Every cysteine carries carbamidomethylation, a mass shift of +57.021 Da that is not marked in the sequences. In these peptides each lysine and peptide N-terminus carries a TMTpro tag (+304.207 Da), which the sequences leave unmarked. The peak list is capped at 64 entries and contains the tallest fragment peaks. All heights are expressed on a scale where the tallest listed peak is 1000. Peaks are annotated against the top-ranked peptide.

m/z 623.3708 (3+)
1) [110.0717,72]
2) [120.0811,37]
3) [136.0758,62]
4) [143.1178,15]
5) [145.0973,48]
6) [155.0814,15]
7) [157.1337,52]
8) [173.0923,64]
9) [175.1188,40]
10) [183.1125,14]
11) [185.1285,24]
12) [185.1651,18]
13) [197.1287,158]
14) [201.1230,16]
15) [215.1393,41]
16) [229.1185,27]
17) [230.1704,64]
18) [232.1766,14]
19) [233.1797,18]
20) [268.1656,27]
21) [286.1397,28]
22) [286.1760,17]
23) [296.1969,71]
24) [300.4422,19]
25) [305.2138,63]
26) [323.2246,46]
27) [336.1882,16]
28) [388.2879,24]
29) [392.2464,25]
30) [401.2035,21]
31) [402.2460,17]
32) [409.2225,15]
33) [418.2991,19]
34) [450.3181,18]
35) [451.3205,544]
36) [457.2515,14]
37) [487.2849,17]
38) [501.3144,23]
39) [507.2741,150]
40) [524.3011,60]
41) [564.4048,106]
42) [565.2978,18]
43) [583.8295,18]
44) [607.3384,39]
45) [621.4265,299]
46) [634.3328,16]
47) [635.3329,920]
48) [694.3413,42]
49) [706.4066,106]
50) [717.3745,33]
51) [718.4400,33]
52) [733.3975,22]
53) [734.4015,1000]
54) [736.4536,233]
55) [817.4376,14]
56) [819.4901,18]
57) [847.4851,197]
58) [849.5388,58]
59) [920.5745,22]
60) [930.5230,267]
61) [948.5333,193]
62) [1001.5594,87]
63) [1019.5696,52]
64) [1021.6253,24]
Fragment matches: [(734.4015, "b4+"), (635.3329, "b3+"), (451.3205, "y1+"), (621.4265, "y3+"), (930.5230, "b6-H2O+"), (736.4536, "y4+"), (847.4851, "b5+"), (948.5333, "b6+"), (197.1287, "int. IT-H2O"), (507.2741, "b2+"), (706.4066, "a4+"), (564.4048, "y2+"), (1001.5594, "b7-H2O+"), (173.0923, "int. TA"), (305.2138, "intact tag"), (849.5388, "y5+"), (157.1337, "int. AI-CO"), (1019.5696, "b7+"), (145.0973, "int. TA-CO"), (215.1393, "int. IT"), (607.3384, "a3+"), (718.4400, "y4-H2O+"), (717.3745, "b4-NH3+"), (286.1397, "int. IN[+0.9840]G"), (229.1185, "int. IN[+0.9840]"), (268.1656, "int. ITA-H2O"), (392.2464, "b1+"), (185.1285, "int. AI"), (1021.6253, "y7+"), (920.5745, "y6+"), (401.2035, "int. TAIN[+0.9840]"), (819.4901, "a5+"), (286.1760, "int. ITA"), (201.1230, "int. IN[+0.9840]-CO"), (155.0814, "int. TA-H2O")]
Peptide: SDQVITAIN[+0.9840]GIK
Estimated confidence: firm, 99%
Modified residues: deamidation on N9
Chemical formula: C70[13C]14H144N16[15N]4O26
Calculated mass: 1867.0912 Da
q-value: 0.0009
Organism: Homo sapiens
Order not fixed by the main ion series: none

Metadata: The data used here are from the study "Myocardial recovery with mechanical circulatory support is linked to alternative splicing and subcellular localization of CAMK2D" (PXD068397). Source organism: Homo sapiens. The protease used was trypsin. These spectra were measured on Q Exactive HF-X. Fragment m/z values are singly charged equivalents where a charge could be assigned, and as recorded otherwise.